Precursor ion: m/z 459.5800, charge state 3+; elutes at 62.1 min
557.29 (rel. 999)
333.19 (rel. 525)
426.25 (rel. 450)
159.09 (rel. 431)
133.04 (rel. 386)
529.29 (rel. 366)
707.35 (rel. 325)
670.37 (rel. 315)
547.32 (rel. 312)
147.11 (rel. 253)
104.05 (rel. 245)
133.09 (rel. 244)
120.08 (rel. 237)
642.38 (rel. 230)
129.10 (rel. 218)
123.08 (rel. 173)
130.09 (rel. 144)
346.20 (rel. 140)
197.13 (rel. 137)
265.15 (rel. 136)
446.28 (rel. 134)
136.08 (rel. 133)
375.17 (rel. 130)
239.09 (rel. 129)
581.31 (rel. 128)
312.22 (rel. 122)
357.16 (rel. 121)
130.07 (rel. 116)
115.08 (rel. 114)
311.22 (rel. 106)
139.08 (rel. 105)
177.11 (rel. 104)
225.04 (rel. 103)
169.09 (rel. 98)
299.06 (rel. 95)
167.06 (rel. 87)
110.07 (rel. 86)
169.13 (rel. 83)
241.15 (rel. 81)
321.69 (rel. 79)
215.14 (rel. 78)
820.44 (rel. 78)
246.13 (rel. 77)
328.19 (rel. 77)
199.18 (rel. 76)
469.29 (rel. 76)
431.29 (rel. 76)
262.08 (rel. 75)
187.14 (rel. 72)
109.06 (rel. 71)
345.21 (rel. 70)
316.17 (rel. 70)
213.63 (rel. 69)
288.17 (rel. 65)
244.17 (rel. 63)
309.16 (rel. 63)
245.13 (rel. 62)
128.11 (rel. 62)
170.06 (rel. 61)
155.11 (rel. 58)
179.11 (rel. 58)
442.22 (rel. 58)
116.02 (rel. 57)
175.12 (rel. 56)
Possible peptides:
#1 [Acetyl]-LRGGMLC[Carbamidomethyl]TLWK (secure)
Molecular formula: C61H101N17O15S2
Matched intensity: 62%
Bonds covered: 7 of 10
Protein match: Mitogen-activated protein kinase kinase kinase 5 (MAP3K5, Q99683)
Protein positions: 1354-1364
Organism: Homo sapiens
Observed mass: 1375.718 Da
Order taken from the database: L1-G4
Explained peaks: 147.11 y1, 333.19 y2, 446.28 y3, 547.32 y4, 707.35 y5, 820.44 y6, 426.25 b4, 213.63 b4²⁺, 557.29 b5, 670.37 b6, 129.10 y1-H2O, 130.09 y1-NH3, 316.17 y2-NH3, 128.11 a1, 529.29 a5, 642.38 a6, 187.14 internal-TL-CO, 197.13 internal-TL-H2O, 215.14 internal-TL, 262.08 internal-C[Carbamidomethyl]T, 357.16 internal-LC[Carbamidomethyl]T-H2O, 375.17 internal-LC[Carbamidomethyl]T, 104.05 imm M, 133.04 imm C(cam), 159.09 imm W

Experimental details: Species sampled: Homo sapiens. Sample conditions: tag: FLAG. Proteolysis: trypsin. Ion dissociation was performed by HCD.